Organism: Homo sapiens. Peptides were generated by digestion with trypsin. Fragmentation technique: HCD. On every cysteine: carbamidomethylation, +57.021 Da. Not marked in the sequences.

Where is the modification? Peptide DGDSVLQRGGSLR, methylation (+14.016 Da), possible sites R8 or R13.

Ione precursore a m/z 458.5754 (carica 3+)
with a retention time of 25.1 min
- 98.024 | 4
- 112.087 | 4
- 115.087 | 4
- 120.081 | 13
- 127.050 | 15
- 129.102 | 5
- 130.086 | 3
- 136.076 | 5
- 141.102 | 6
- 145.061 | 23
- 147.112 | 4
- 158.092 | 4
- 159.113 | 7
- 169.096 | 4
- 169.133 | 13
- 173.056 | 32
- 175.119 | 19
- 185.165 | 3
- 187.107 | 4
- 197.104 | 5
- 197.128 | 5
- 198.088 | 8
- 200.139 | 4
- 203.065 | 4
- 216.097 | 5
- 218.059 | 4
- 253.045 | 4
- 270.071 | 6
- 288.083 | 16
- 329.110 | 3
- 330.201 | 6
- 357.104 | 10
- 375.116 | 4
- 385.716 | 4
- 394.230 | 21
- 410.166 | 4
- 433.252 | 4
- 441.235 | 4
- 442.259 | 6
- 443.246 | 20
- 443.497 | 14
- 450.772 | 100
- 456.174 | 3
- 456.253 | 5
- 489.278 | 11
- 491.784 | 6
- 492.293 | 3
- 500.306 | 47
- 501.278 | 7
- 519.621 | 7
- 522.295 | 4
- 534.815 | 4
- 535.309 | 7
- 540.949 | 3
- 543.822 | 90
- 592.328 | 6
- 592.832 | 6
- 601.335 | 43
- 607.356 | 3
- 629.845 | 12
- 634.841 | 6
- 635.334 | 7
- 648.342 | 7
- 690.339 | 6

The site turns out to be R8: DGDSVLQR[+14.0157]GGSLR. y1 at 175.119 and y5 at 489.278 can be matched with the modification on R8, but not with it on R13.

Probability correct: 99%
Ions assigned:
112.087 → R-17 immonium
145.061 → a2
158.092 → y1-17
159.113 → int SV-28
169.096 → int SV-18
173.056 → b2
175.119 → y1
187.107 → int SV
203.065 → int DS
270.071 → b3-18
288.083 → b3
330.201 → y6(2+)
357.104 → b4-18
375.116 → b4
385.716 → y7-17(2+)
394.230 → y7(2+)
442.259 → y8-17(2+)
450.772 → y8(2+)
456.174 → b5-18
489.278 → y5
500.306 → y9(2+)
534.815 → y10-18(2+)
535.309 → y10-17(2+)
543.822 → y10(2+)
592.328 → y11-18(2+)
592.832 → y11-18(2+) isotope
601.335 → y11(2+)
629.845 → y12(2+)